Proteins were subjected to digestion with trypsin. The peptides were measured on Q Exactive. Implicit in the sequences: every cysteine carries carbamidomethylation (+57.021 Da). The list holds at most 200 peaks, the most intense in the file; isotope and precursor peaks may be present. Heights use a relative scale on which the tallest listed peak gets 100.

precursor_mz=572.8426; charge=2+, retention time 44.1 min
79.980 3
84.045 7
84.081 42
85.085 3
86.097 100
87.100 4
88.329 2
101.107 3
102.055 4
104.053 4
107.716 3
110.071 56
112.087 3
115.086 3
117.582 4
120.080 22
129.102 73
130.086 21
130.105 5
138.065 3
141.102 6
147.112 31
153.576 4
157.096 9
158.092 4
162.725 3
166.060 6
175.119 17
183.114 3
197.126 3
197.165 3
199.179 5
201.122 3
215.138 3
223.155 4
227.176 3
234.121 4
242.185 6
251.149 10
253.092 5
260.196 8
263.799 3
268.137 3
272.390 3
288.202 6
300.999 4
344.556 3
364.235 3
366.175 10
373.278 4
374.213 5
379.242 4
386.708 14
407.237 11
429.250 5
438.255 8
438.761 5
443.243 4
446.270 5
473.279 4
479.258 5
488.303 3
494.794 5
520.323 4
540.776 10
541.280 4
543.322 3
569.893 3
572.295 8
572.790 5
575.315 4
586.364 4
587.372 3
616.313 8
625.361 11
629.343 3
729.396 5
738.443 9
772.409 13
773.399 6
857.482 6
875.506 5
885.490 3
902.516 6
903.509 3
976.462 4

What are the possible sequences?
- GVIHLHDLLK	99%

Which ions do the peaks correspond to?
imm. K-NH3 = 84.081; imm. K-NH3 isotope = 85.085; imm. L/I = 86.097; imm. L/I isotope = 87.100; imm. K = 101.107; imm. H = 110.071; a2 = 129.102; y1-NH3 = 130.086; a2 isotope = 130.105; y1 = 147.112; b2 = 157.096; LL-CO internal = 199.179; IH-CO internal = 223.155; LL internal = 227.176; a3 = 242.185; IH internal = 251.149; HD internal = 253.092; y2 = 260.196; LHD internal = 366.175; y3 = 373.278; a4 = 379.242; b7 2+ = 386.708; b4 = 407.237; y7-H2O 2+ = 429.250; y7 2+ = 438.255; y7 2+ isotope = 438.761; b8 2+ = 443.243; LHDL internal = 479.258; y4 = 488.303; y8 2+ = 494.794; b5 = 520.323; y5 = 625.361; y6 = 738.443; b7 = 772.409; y7-H2O = 857.482; y7 = 875.506; b8 = 885.490

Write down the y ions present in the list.
y1, y2, y3, y4, y5, y6, y7 and y8.